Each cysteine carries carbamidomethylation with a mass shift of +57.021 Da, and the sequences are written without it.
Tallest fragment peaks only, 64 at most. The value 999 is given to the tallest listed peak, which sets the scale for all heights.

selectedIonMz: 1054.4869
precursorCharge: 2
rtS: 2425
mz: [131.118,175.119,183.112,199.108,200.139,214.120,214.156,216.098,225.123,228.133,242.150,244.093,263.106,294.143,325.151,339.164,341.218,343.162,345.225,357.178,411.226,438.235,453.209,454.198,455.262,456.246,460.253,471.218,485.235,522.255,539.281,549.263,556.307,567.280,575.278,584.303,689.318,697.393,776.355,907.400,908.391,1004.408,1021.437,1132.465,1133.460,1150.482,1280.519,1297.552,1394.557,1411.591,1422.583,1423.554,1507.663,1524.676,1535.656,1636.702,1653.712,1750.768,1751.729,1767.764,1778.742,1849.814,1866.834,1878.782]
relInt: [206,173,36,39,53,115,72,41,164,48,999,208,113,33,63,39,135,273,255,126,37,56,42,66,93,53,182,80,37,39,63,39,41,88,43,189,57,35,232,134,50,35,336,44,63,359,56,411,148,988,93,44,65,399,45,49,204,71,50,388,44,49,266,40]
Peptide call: LQVNEINFENMSNDDAVR, high, 99%
Modified residues: none | Intensity explained: 87% | Backbone bonds with an ion: 15 of 17 | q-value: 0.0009 | From protein: Segment polarity protein dishevelled homolog DVL-3 (DVL3, Q92997) | Residues: 300-317 | Organism: Homo sapiens | Precursor neutral mass: 2106.959 Da | Stretches of unproven order: L1-Q2, A16-V17
Matched peaks: 175.119: y1, 200.139: int QV-CO, 214.120: int VN, 214.156: a2, 216.098: int NE-CO, 225.123: b2-NH3, 228.133: int QV, 242.150: b2, 244.093: int NE, 325.151: int VNE-H2O, 339.164: int NEI-H2O, 341.218: b3, 343.162: int VNE, 345.225: y3, 357.178: int NEI, 438.235: b4-NH3, 455.262: b4, 456.246: int VNEI, 460.253: y4, 471.218: int QVNE, 556.307: a5, 567.280: b5-NH3, 575.278: y5, 584.303: b5, 689.318: y6, 697.393: b6, 776.355: y7, 907.400: y8, 1004.408: y9-NH3, 1021.437: y9, 1132.465: y10-H2O, 1133.460: y10-NH3, 1150.482: y10, 1280.519: y11-NH3, 1297.552: y11, 1394.557: y12-NH3, 1411.591: y12, 1507.663: y13-NH3, 1524.676: y13, 1636.702: y14-NH3, 1653.712: y14, 1767.764: y15, 1849.814: y16-NH3, 1866.834: y16

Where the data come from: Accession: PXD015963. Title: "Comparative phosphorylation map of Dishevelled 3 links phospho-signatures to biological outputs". Origin (species): Homo sapiens. The digestion used trypsin. Instrument: LTQ Orbitrap Elite; fragmentation: HCD.